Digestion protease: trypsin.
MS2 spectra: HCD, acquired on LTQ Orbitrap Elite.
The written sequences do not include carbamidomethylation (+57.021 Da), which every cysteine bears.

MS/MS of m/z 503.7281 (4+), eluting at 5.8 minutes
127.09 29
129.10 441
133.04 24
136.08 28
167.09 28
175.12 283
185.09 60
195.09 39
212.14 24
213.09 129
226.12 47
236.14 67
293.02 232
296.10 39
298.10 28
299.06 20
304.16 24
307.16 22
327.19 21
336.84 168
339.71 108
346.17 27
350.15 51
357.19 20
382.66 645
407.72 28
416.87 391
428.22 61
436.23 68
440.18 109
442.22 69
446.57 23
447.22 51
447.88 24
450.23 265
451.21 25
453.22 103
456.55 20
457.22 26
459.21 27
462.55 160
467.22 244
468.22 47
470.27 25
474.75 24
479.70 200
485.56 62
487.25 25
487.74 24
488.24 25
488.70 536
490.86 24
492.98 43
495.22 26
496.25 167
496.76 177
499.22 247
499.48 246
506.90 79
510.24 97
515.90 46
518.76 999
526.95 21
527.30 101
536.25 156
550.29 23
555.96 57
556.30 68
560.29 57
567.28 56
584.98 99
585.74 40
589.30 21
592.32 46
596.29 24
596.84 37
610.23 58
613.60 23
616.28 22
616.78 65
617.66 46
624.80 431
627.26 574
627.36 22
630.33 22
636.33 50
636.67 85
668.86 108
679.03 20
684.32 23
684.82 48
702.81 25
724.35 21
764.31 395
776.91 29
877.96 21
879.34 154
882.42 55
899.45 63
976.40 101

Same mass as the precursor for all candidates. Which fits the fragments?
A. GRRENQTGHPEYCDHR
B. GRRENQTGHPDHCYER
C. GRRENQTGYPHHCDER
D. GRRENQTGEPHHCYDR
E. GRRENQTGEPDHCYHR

B

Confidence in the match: 0.99
Fragment ions: 175.12 (y1); 304.16 (y2); 467.22 (y3); 627.26 (y4); 764.31 (y5); 382.66 (y5^2); 879.34 (y6); 440.18 (y6^2); 976.40 (y7); 488.70 (y7^2); 585.74 (y9^2); 307.16 (b5^2); 899.45 (b8); 450.23 (b8^2); 518.76 (b9^2); 346.17 (b9^3); 567.28 (b10^2); 624.80 (b11^2); 416.87 (b11^3); 462.55 (b12^3); 515.90 (b13^3); 610.23 (y4-NH3); 479.70 (y7-H2O^2); 596.29 (b5-NH3); 724.35 (b6-NH3); 882.42 (b8-NH3); 510.24 (b9-NH3^2); 616.28 (b11-NH3^2); 684.32 (b12-H2O^2); 684.82 (b12-NH3^2); 499.22 (p-H2O^4); 499.48 (p-NH3^4); 167.09 (internal GH-CO); 185.09 (internal PD-CO); 195.09 (internal GH); 213.09 (internal PD); 298.10 (internal HC); 350.15 (internal HPD); 556.30 (internal RREN); 133.04 (imm C(cam)); 136.08 (imm Y)